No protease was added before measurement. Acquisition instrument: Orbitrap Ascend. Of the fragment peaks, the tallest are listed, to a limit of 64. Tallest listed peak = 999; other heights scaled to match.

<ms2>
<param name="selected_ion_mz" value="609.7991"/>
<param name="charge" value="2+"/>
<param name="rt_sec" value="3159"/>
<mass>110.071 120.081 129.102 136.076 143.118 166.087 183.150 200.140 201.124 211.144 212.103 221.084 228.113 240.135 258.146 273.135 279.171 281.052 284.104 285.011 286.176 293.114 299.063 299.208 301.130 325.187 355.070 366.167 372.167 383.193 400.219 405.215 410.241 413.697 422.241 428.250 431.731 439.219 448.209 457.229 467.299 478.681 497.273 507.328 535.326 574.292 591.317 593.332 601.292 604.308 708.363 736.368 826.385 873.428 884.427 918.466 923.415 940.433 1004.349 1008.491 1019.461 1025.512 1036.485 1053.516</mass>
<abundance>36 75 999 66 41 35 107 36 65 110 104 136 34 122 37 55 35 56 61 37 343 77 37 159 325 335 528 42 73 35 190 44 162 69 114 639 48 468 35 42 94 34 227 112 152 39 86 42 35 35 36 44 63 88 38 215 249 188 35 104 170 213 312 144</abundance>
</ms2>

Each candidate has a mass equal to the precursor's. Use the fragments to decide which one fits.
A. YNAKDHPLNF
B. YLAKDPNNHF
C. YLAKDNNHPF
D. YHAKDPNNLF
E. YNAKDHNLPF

Candidate D. Match counts for b and y ions: 4 for A, 3 for B, 3 for C, 10 for D and 2 for E.

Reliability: 0.99
Matched peaks:
166.087: y(1)
279.171: y(2)
604.308: y(5)
918.466: y(8)
301.130: b(2)
372.167: b(3)
826.385: b(7)
413.697: b(7)²⁺
940.433: b(8)
1053.516: b(9)
1036.485: b(9)-NH3
273.135: a(2)
1025.512: a(9)
601.292: prec-NH3²⁺
110.071: imm H
120.081: imm F
136.076: imm Y